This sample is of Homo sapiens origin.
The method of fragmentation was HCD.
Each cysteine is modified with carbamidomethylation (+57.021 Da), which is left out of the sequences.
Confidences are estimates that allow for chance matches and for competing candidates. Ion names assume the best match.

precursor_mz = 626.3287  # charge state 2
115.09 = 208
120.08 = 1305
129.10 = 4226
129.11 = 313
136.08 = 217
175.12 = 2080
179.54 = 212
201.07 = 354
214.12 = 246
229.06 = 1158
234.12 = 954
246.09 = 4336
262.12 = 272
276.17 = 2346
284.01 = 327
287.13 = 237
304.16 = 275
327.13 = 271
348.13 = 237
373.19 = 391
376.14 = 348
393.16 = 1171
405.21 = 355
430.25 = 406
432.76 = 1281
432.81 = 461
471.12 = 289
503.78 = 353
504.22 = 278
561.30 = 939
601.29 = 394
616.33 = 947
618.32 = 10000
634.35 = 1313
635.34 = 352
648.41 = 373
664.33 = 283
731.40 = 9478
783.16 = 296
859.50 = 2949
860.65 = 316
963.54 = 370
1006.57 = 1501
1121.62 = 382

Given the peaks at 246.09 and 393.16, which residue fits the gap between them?
Observed difference: 147.07. Matching residue: phenylalanine (F). Residue mass: 147.07.

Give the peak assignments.
175.12 (y1 +R) | 304.16 (y2 +E) | 405.21 (y3 +T) | 561.30 (y5 +GV) | 618.32 (y6 +G) | 731.40 (y7 +I) | 859.50 (y8 +K) | 430.25 (y8++) | 1006.57 (y9 +F) | 503.78 (y9++) | 246.09 (b2 +MN) | 393.16 (b3 +F) | 287.13 (y2-NH3) | 601.29 (y6-NH3) | 229.06 (b2-NH3) | 376.14 (b3-NH3) | 504.22 (b4-NH3) | 616.33 (b5-H2O) | 214.12 (internal-GGV) | 234.12 (internal-NF-CO) | 262.12 (internal-NF) | 276.17 (internal-FK) | 120.08 (imm. F)

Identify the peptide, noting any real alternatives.
MNFKIGGVTER, high

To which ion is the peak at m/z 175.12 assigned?
Peak at m/z 175.12, assigned y1: the last residue (R), charge 1+.

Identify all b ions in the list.
b2 and b3.

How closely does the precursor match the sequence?
Referenced to the computed m/z of 626.3293, the error is -1.0 ppm.